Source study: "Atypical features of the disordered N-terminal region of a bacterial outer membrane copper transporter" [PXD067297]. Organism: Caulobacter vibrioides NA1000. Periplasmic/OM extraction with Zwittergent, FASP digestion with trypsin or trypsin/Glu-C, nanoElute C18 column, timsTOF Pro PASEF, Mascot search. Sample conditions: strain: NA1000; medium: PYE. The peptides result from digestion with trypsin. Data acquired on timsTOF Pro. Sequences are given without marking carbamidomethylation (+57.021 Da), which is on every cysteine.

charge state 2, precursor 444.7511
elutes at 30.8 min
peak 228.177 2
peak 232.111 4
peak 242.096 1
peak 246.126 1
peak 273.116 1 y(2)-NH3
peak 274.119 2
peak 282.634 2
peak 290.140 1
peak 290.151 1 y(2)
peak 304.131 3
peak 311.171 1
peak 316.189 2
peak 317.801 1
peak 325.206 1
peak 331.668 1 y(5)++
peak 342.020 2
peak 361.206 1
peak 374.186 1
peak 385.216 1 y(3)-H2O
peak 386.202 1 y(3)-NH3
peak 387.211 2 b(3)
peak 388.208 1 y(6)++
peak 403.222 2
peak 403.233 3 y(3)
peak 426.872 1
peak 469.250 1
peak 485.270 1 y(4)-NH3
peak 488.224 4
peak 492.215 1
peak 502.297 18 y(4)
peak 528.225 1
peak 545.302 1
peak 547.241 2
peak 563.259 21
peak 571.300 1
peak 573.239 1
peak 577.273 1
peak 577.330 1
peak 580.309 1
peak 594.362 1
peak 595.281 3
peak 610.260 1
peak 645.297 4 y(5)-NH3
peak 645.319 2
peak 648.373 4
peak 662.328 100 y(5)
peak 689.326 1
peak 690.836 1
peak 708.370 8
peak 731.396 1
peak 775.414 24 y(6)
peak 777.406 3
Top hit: ILCVLDR
Match probability: 95%
Modified residues: only the fixed ones
Elemental formula: C38H69N11O11S
Calculated mass: 887.4899 Da
Mass error: -2.5 ppm
Explained intensity: 64%
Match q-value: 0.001
Protein: Glycine--tRNA ligase beta subunit (glyS, A0A0H3C804)
Location: 151-157
Protein's organism: Caulobacter vibrioides